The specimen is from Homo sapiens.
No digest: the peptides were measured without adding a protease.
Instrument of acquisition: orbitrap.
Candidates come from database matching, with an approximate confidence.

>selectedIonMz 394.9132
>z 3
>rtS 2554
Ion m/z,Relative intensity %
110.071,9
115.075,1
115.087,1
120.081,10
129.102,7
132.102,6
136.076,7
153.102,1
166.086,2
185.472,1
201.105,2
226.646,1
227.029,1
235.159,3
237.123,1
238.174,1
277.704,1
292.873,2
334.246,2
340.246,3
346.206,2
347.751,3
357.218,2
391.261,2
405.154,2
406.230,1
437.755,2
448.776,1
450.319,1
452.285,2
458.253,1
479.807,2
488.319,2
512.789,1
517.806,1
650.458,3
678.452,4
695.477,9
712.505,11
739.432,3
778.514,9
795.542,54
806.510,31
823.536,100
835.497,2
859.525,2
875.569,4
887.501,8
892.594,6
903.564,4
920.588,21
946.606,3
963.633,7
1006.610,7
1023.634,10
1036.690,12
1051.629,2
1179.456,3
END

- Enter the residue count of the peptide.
  It contains 9 residues.

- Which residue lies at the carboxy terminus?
  Leucine or isoleucine (L/I)

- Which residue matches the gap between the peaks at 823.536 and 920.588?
  The separation is 97.052, consistent with proline (P) at residue mass 97.053.

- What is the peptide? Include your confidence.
  RRRILQPML
ID confidence: very high
Not ruled out: -

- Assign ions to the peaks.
  823.536	b6
795.542	a6
806.510	b6-NH3
920.588	b7
1023.634	a8
695.477	b5
132.102	y1
892.594	a7
678.452	b5-NH3
903.564	b7-NH3
235.159	b3++
452.285	b3-NH3
1051.629	b8
517.806	b8-NH3++
226.646	b3-NH3++

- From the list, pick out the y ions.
  y1.